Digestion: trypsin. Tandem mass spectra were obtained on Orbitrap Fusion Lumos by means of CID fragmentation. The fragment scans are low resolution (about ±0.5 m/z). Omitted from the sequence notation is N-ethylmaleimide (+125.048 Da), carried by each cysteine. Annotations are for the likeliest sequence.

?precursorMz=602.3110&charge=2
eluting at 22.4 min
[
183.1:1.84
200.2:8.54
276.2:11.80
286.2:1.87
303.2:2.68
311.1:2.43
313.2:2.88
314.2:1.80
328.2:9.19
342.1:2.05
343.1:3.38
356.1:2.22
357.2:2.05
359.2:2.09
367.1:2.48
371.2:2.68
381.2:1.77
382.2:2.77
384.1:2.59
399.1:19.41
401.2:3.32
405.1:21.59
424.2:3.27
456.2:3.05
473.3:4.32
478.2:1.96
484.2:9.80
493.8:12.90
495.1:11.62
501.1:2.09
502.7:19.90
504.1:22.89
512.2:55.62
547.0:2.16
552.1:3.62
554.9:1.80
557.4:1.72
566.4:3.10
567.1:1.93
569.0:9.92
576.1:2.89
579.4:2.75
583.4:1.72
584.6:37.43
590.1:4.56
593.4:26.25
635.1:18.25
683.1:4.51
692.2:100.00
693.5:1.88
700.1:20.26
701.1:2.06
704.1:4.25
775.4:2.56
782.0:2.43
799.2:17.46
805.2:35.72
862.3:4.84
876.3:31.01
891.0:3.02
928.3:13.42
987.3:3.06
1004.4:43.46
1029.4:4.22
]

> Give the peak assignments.
  200.2 b2
  276.2 y2
  311.1 b3-NH3
  328.2 b3
  371.2 a4
  382.2 b4-NH3
  399.1 b4
  405.1 y3
  484.2 a5
  493.8 y9-H2O++
  495.1 b5-NH3
  502.7 y9++
  504.1 y4
  512.2 b5
  552.1 b6-NH3
  569.0 b6
  593.4 p-H2O++
  635.1 y5
  683.1 b7-NH3
  692.2 y6
  700.1 b7
  701.1 b7 iso1
  799.2 b8
  805.2 y7
  876.3 y8
  928.3 b9
  987.3 y9-NH3
  1004.4 y9
  1029.4 b10

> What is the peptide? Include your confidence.
AQQALGMVETR
Conf.: 99%